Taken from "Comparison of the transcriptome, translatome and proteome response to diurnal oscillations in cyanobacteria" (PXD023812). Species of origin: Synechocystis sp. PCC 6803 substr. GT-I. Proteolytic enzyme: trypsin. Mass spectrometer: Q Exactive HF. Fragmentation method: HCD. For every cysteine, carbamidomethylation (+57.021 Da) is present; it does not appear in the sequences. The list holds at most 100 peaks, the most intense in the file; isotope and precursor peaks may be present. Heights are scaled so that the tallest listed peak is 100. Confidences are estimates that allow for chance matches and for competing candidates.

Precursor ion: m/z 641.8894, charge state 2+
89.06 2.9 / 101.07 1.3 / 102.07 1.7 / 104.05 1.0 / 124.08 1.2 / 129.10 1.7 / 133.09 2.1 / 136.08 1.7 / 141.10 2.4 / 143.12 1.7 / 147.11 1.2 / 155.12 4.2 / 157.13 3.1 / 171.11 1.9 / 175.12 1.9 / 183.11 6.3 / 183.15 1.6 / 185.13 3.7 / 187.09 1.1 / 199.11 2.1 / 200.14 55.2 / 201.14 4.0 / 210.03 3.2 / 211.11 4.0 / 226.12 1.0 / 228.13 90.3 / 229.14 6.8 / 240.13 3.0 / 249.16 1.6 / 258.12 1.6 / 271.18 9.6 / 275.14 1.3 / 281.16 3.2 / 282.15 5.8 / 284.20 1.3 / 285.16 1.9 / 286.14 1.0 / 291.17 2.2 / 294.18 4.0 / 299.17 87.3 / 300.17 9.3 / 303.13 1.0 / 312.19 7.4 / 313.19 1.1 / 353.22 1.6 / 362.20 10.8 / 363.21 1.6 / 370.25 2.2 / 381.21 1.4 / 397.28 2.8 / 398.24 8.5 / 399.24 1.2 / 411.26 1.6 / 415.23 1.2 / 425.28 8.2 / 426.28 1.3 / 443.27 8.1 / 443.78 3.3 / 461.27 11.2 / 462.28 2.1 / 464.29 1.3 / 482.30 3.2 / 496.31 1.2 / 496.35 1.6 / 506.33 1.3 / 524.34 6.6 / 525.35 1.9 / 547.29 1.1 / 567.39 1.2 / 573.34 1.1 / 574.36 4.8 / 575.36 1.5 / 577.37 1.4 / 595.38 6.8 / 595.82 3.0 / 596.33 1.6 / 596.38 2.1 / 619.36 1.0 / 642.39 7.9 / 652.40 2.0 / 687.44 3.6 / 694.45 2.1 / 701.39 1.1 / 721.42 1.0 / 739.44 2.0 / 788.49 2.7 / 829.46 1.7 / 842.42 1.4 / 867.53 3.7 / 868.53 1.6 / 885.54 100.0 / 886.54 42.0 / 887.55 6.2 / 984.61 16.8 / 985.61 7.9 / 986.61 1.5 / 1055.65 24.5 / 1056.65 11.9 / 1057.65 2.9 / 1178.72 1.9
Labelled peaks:
129.10 y1-H2O
143.12 AV-CO internal
147.11 y1
157.13 LA-CO internal
171.11 AV internal
185.13 LA internal
199.11 PT internal
200.14 a2
201.14 a2 13C
211.11 b2-NH3
228.13 b2
229.14 b2 13C
271.18 a3
281.16 b3-H2O
282.15 b3-NH3
284.20 LAV internal
291.17 y3
294.18 PTL-H2O internal
299.17 b3
300.17 b3 13C
312.19 PTL internal
313.19 PTL internal 13C
362.20 y4
363.21 y4 13C
370.25 a4
381.21 b4-NH3
397.28 LIVA internal
398.24 b4
399.24 b4 13C
411.26 VPTL internal
425.28 PTLI internal
426.28 PTLI internal 13C
443.27 y9^2
443.78 y9^2 13C
461.27 y5
462.28 y5 13C
524.34 PTLIV internal
525.35 PTLIV internal 13C
574.36 y6
575.36 y6 13C
595.38 PTLIVA internal
596.38 PTLIVA internal 13C
687.44 y7
788.49 y8
867.53 y9-H2O
868.53 y9-H2O 13C
885.54 y9
886.54 y9 13C
887.55 y9 13C2
984.61 y10
985.61 y10 13C
986.61 y10 13C2
1055.65 y11
1056.65 y11 13C
1057.65 y11 13C2
Shortlist:
1. NLAVPTLIVAGSK	confident, 99%
PTMs: none; Molecular formula: C58H103N15O17; Theoretical neutral mass: 1281.7656 Da; Precursor mass error: -1.1 ppm; Protein: Slr1944 protein (slr1944, P74506); Protein positions: 412-424; Precursor neutral mass: 1281.764 Da; Order not fixed by the main ion series: N1-L2, G11-S12